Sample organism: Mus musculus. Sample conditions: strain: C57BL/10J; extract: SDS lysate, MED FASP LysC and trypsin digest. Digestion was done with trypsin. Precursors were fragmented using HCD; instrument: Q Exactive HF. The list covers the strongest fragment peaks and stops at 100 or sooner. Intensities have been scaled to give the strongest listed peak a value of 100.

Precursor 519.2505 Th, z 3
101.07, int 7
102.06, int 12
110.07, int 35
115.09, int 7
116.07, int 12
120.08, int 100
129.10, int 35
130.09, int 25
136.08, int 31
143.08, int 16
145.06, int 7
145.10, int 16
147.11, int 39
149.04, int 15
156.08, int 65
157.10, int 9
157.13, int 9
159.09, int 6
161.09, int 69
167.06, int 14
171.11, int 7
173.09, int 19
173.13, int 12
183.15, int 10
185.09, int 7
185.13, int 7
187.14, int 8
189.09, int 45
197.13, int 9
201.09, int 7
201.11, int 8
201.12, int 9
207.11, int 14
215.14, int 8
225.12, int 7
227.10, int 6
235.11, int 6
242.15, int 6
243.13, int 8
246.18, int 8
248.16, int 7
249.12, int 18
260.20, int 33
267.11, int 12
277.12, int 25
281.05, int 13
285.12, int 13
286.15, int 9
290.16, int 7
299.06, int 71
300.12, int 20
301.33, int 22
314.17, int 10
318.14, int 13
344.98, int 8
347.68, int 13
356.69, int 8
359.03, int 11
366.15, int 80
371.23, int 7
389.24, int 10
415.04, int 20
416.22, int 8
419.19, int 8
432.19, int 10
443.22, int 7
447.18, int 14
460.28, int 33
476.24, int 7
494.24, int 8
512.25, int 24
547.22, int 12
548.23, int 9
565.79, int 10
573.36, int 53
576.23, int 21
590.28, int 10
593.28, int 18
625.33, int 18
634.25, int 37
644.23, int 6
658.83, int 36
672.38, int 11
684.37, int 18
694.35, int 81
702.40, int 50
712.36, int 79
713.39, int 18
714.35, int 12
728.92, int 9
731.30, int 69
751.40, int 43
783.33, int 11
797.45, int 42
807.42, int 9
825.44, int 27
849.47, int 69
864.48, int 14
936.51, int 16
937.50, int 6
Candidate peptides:
1. ERPEISLPSDFEH, almost certain
Elemental formula: C68H102N18O24
Calculated mass: 1554.7314 Da
Peptide ends: one end was not made by the enzyme
Order not shown by the fragments: E1-R2, P3-E4
Ion assignments:
ion	m/z
y1 +H	156.08
y2 +E	285.12
y3 +F	432.19
y4 +D	547.22
y5 +S	634.25
y6 +P	731.30
y6++	366.15
b2 +ER	286.15
b4 +PE	512.25
b5 +I	625.33
b6 +S	712.36
b6++	356.69
b7 +L	825.44
y2-H2O	267.11
b4-H2O	494.24
b6-H2O	694.35
b6-H2O++	347.68
a1	102.06
a7	797.45
int(PSD)	300.12
int(PSDFE)	576.23
H immonium	110.07
F immonium	120.08